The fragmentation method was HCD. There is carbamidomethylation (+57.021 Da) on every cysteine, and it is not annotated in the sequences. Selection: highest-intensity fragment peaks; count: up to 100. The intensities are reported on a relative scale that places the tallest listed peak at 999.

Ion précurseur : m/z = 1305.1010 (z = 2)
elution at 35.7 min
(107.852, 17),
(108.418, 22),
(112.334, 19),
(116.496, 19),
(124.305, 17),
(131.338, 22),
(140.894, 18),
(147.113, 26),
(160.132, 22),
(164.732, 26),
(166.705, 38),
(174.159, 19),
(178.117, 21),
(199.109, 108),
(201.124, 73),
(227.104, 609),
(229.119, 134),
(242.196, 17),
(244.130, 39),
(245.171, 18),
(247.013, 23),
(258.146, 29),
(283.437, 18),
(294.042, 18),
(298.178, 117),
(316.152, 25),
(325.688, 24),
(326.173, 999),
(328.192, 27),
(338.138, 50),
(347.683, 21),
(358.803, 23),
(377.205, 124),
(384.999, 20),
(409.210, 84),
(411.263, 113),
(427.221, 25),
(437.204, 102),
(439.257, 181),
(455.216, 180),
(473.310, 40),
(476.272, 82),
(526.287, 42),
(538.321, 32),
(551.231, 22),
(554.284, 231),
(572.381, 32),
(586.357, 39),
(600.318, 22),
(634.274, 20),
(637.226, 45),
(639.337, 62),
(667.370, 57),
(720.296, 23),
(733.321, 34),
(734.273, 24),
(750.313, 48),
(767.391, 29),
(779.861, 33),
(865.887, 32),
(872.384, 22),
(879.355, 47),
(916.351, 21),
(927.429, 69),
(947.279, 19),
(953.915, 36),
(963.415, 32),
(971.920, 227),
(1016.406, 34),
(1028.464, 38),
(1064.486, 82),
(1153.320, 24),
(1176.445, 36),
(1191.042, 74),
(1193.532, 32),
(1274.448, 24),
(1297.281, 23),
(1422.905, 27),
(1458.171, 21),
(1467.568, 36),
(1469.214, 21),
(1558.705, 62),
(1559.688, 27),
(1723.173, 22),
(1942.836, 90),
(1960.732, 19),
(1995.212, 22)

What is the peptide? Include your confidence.
1. VEPEVIPDGDHDLEHCQYVTEK | confident

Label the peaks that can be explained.
  147.113 y1
  199.109 int. EP-CO
  201.124 a2
  227.104 int. EP
  229.119 b2
  258.146 y2-H2O
  298.178 a3
  326.173 b3
  377.205 y3
  427.221 a4
  437.204 b4-H2O
  439.257 int. PEVI
  455.216 b4
  476.272 y4
  526.287 a5
  551.231 int. CQYV
  554.284 b5
  637.226 int. PDGDHD
  639.337 y5
  667.370 b6
  767.391 y6
  779.861 y12++
  865.887 y14++
  927.429 y7
  963.415 y16-NH3++
  971.920 y16++
  1028.464 y17++
  1064.486 y8
  1191.042 y20++
  1193.532 y9
  1558.705 y12
  1942.836 y16